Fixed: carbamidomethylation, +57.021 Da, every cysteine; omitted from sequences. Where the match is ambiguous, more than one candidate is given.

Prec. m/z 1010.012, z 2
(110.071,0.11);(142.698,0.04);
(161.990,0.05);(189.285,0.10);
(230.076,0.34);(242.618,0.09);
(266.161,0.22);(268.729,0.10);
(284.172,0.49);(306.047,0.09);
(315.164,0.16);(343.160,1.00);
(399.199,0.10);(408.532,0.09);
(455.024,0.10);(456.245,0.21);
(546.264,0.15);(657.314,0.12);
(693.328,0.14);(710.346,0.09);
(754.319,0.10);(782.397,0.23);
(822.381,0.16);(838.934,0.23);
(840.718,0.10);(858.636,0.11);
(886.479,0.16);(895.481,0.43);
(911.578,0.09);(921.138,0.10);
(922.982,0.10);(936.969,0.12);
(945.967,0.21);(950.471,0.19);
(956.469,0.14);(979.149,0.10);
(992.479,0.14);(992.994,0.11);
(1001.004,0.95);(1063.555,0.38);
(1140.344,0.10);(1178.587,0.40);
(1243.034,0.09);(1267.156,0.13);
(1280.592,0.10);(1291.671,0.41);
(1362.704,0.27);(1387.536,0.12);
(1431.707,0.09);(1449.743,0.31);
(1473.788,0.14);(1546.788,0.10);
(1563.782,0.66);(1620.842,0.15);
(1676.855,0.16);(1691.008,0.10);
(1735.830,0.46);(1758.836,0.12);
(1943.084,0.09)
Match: NDLLNSALDIKEFFDHK
Probability correct: 99%
Modifications: none
Theoretical neutral mass: 2018.0109 Da
Explained intensity: 76%
Bonds covered: 15 of 16
Residues whose order the peaks leave open: N1-D2
Peak assignments:
m/z 284.172: y2
m/z 399.199: y3
m/z 546.264: y4
m/z 693.328: y5
m/z 822.381: y6
m/z 950.471: y7
m/z 1063.555: y8
m/z 1178.587: y9
m/z 1291.671: y10
m/z 1362.704: y11
m/z 1449.743: y12
m/z 1563.782: y13
m/z 782.397: y13 2+
m/z 1676.855: y14
m/z 838.934: y14 2+
m/z 895.481: y15 2+
m/z 230.076: b2
m/z 343.160: b3
m/z 456.245: b4
m/z 657.314: b6
m/z 956.469: b9
m/z 1620.842: b14
m/z 1735.830: b15
m/z 936.969: b16 2+
m/z 266.161: y2-H2O
m/z 1431.707: y12-H2O
m/z 886.479: y15-H2O 2+
m/z 710.346: b7-H2O
m/z 315.164: a3
m/z 1001.004: p-H2O 2+
m/z 110.071: imm. H

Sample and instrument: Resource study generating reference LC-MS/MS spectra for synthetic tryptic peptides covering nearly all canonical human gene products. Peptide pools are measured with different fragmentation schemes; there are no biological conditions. Recorded for this sample: run type: standard. Ion dissociation was performed by HCD. Origin: chemical peptide synthesis.